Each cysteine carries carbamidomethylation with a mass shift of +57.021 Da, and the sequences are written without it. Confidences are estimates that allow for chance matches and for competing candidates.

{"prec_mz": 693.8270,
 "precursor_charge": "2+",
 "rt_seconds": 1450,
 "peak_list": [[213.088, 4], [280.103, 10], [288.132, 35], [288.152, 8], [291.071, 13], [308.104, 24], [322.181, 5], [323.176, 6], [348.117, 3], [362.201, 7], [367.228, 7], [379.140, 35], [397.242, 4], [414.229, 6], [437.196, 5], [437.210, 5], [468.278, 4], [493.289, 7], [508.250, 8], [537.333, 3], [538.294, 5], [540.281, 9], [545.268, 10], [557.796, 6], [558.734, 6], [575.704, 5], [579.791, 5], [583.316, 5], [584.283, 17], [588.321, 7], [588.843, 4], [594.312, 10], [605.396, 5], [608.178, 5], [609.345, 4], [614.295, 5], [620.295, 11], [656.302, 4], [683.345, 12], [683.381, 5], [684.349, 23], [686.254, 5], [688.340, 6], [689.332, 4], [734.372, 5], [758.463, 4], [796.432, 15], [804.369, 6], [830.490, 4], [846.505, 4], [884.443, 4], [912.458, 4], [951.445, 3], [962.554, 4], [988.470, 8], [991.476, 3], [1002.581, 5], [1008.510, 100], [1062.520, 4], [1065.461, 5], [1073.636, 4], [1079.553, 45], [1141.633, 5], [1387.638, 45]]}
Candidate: FCAPDLVFDFR - low, 50%; FCAPDIVFDFR - low, 50%
Precursor neutral mass: 1385.639 Da
Peak assignments, taking the likeliest candidate:
322.181  y2
437.210  y3
584.283  y4
683.345  y5
796.432  y6
1008.510  y8
1079.553  y9
540.281  y9++
620.295  y10++
308.104  b2
379.140  b3
1065.461  b9
991.476  y8-NH3
1062.520  y9-NH3

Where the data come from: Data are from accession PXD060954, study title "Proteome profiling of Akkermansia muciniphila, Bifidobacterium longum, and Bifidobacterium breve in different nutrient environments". Organism: Akkermansia muciniphila ATCC BAA-835. Sample details: strain: ATCC BAA-835; treatment: monoculture; medium: BHI base medium; material: cell pellet; time: 24 h. Enzyme used for proteolysis: trypsin. Instrument | timsTOF Pro.